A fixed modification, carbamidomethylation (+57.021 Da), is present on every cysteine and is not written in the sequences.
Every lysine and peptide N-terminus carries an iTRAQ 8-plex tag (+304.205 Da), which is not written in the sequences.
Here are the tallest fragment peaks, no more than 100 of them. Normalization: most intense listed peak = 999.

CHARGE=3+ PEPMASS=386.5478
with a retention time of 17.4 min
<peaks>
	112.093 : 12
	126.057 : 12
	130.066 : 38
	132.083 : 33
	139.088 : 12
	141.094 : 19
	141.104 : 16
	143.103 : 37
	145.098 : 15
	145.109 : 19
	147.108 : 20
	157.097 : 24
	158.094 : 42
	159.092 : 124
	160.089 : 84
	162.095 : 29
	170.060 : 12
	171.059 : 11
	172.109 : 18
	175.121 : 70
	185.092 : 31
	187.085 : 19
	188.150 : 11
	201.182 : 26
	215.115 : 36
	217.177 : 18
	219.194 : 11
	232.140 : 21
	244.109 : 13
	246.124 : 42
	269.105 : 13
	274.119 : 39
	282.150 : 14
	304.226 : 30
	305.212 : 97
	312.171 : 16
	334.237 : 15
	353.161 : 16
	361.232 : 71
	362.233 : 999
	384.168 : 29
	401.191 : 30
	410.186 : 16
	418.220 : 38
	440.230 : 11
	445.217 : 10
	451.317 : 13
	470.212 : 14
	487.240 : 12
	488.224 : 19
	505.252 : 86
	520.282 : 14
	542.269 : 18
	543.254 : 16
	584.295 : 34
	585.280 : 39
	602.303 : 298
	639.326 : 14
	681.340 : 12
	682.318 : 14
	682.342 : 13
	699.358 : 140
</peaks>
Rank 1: GPPPSWGR (confidence 99%)
PTMs: only the fixed ones
Monoisotopic mass: 1156.6296 Da
Precursor mass error: -6.9 ppm
Explained intensity: 73%
Cleavages seen: 7 of 7
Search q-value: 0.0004
Precursor neutral mass: 1156.622 Da
Fragment ions: 157.10 (int(PS-28)); 158.09 (y1-17); 159.09 (immonium W); 175.12 (y1); 185.09 (int(PS)); 215.12 (y2-17); 232.14 (y2); 244.11 (int(WG)); 246.12 (int(SW-28)); 274.12 (int(SW)); 305.21 (intact tag); 334.24 (a1); 362.23 (b1); 401.19 (y3-17); 418.22 (y3); 487.24 (y4-18); 488.22 (y4-17); 505.25 (y4); 584.30 (y5-18); 585.28 (y5-17); 602.30 (y5); 681.34 (y6-18); 699.36 (y6)

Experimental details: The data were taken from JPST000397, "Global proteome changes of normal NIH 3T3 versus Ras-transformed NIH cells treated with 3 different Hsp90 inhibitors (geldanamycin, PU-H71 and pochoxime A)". Sampled organism(s): Mus musculus. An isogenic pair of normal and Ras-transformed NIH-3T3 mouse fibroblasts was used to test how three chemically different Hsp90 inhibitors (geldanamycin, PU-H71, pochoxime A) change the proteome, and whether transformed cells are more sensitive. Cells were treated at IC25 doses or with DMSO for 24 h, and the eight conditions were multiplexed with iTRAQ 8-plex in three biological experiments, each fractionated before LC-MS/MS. The protease here was trypsin. Spectra from TripleTOF 5600.